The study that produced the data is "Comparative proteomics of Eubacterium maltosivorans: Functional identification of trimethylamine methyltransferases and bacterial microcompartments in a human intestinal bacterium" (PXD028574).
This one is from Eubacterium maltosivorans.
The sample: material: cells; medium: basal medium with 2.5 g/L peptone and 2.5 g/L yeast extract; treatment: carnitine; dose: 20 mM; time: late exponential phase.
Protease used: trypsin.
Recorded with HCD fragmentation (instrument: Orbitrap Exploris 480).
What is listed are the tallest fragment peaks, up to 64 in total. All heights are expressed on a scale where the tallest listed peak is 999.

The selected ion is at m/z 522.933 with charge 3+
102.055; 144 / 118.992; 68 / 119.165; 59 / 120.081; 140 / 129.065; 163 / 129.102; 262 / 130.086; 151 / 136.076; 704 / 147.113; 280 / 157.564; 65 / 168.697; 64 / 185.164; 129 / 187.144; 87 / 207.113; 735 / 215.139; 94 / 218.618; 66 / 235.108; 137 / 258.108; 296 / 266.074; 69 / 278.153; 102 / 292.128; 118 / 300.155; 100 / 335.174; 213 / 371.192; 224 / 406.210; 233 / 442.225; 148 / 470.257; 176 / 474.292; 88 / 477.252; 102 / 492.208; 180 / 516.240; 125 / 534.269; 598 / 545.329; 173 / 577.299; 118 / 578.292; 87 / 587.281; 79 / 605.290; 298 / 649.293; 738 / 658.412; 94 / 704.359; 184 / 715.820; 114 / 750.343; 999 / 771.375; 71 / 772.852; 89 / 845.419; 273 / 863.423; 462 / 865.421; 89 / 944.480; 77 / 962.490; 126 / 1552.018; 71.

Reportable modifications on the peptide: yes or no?
Negative.

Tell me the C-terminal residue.
That is lysine (K).

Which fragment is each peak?
* 147.113 = y1 +K
* 278.153 = y2 +M
* 335.174 = y3 +G
* 406.210 = y4 +A
* 477.252 = y5 +A
* 534.269 = y6 +G
* 649.293 = y7 +D
* 750.343 = y8 +T
* 863.423 = y9 +L
* 962.490 = y10 +V
* 235.108 = b2 +AY
* 292.128 = b3 +G
* 492.208 = b5 +AE
* 605.290 = b6 +L
* 704.359 = b7 +V
* 129.102 = y1-H2O
* 130.086 = y1-NH3
* 845.419 = y9-H2O
* 944.480 = y10-H2O
* 587.281 = b6-H2O
* 207.113 = a2
* 577.299 = a6
* 129.065 = int GA
* 187.144 = int LT-CO
* 215.139 = int LT
* 258.108 = int GAE
* 371.192 = int GAEL
* 102.055 = immonium E
* 136.076 = immonium Y

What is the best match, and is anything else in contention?
AYGAELVLTDGAAGMK
Certainty: very strong